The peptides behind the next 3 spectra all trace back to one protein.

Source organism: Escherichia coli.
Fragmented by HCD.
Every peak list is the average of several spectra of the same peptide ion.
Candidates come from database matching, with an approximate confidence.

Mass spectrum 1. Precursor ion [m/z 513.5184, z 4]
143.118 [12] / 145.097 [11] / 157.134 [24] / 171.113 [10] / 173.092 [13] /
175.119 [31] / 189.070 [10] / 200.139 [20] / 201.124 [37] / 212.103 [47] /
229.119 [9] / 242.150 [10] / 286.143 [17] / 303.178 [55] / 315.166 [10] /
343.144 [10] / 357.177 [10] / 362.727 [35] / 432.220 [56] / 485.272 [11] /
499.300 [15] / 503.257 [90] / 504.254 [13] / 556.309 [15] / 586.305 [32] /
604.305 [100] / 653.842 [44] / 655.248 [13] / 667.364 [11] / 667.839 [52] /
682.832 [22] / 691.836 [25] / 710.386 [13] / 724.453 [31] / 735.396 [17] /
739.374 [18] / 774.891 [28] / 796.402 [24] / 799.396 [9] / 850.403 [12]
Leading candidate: AKDGLALSSRN(deam)GYLTAEQR
P(correct): 99%
Marked peaks: int. GL-CO 143.118, int. TA-CO 145.097, int. GL 171.113, int. TA 173.092, y1 175.119, b2 200.139, int. LS 201.124, int. GLA 242.150, int. DGL 286.143, y2 303.178, b3 315.166, int. DGLA 357.177, y3 432.220, b5 485.272, y4 503.257, y4+i 504.254, b6 556.309, b12(2+) 586.305, y5 604.305, b13(2+) 667.839, y12-H2O(2+) 682.832, y12(2+) 691.836

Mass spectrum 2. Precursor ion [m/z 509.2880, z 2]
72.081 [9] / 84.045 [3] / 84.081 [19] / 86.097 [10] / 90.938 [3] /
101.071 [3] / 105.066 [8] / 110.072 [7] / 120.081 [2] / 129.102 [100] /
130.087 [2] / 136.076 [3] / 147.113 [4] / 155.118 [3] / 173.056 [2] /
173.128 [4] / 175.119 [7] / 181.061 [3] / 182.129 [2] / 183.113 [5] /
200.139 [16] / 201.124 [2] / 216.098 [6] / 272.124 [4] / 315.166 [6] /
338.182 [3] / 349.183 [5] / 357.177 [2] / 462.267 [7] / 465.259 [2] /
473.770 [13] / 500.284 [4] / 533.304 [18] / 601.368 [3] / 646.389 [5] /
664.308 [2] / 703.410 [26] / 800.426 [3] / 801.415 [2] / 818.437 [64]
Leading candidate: AKDGLALSSR
P(correct): 99%
Marked peaks: immonium K-NH3 84.081, immonium L/I 86.097, int. DG 173.056, int. LS-CO 173.128, y1 175.119, b2-H2O 182.129, b2-NH3 183.113, b2 200.139, int. LS 201.124, b3 315.166, y3 349.183, int. DGLA 357.177, y4 462.267, y9-NH3(2+) 465.259, y9(2+) 473.770, p-H2O(2+) 500.284, y5 533.304, y6 646.389, y7 703.410, y8-H2O 800.426, y8-NH3 801.415, y8 818.437

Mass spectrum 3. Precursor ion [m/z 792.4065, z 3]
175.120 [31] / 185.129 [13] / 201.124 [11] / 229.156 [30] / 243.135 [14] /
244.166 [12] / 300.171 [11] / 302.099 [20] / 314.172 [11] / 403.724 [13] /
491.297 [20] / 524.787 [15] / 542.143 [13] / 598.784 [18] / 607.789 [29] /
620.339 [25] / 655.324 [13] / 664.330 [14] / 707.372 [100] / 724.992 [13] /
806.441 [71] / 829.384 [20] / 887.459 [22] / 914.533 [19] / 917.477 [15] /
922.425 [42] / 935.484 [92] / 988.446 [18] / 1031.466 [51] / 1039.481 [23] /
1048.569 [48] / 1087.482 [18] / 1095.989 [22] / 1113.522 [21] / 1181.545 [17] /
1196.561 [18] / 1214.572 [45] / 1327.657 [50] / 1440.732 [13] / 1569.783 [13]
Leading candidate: ADDIQIRDADTLLEVSETSKR
P(correct): 99%
Marked peaks: y1 175.120, int. LE 243.135, b3 302.099, y7(2+) 403.724, y4 491.297, y9(2+) 524.787, b11-H2O(2+) 598.784, b11(2+) 607.789, y5 620.339, b12-H2O(2+) 655.324, b12(2+) 664.330, y6 707.372, y7 806.441, y8-H2O 917.477, y8 935.484, y9 1048.569, b10 1113.522, b11-H2O 1196.561, b11 1214.572, b12 1327.657, b13 1440.732, b14 1569.783

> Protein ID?
Pantothenate synthetase (panC, P31663).

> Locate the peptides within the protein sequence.
AKDGLALSSR (180-189), AKDGLALSSRNGYLTAEQR (180-198), ADDIQIRDADTLLEVSETSKR (240-260).

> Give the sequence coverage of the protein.
They cover 14% of the protein, 40 of its 283 residues.